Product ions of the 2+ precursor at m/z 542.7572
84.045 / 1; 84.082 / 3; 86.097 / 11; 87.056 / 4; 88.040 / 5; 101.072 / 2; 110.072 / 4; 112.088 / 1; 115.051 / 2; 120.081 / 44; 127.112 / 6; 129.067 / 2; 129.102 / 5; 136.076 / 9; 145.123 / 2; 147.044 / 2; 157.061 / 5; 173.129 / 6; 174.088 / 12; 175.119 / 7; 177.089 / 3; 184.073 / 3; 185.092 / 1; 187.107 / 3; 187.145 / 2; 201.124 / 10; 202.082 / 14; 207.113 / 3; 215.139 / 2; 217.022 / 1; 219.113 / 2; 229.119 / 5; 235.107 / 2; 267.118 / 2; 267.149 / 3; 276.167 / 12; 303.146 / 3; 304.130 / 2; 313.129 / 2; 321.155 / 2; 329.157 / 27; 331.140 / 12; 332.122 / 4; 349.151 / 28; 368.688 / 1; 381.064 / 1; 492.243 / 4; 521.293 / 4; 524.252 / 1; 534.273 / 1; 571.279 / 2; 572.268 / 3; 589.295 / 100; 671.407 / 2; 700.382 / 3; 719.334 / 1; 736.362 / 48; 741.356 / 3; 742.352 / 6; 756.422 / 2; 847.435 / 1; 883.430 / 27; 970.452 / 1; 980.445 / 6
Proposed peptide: NSFFPSETR
Confidence in the match: confident, 99%
Formula: C48H69N13O16
Theoretical neutral mass: 1083.4985 Da
Share of listed intensity explained: 68%
Bonds covered: 6 of 8
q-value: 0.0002
Protein match: Dual specificity tyrosine-phosphorylation-regulated kinase 4 (DYRK4, Q9NR20)
Protein's organism: Homo sapiens
Neutral mass: 1083.500 Da
Marked peaks: y_5+ = 589.30; y_6+ = 736.36; F immonium = 120.08; b_3+ = 349.15; y_7+ = 883.43; b_2+ = 202.08; a_2+ = 174.09; y_2+ = 276.17; b_3-H2O+ = 331.14; y_1+ = 175.12; b_3-NH3+ = 332.12; y_4+ = 492.24; a_1+ = 87.06; y_5-NH3+ = 572.27; b_2-H2O+ = 184.07; internal SF-CO = 207.11; internal SF = 235.11; a_3+ = 321.16; y_5-H2O+ = 571.28; E-H2O immonium = 84.05; y_6-NH3+ = 719.33; y_6++ = 368.69; internal PS = 185.09; R-NH3 immonium = 112.09

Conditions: Taxonomy: Homo sapiens. The peptides went into the measurement without being digested by a protease. The instrument used was orbitrap.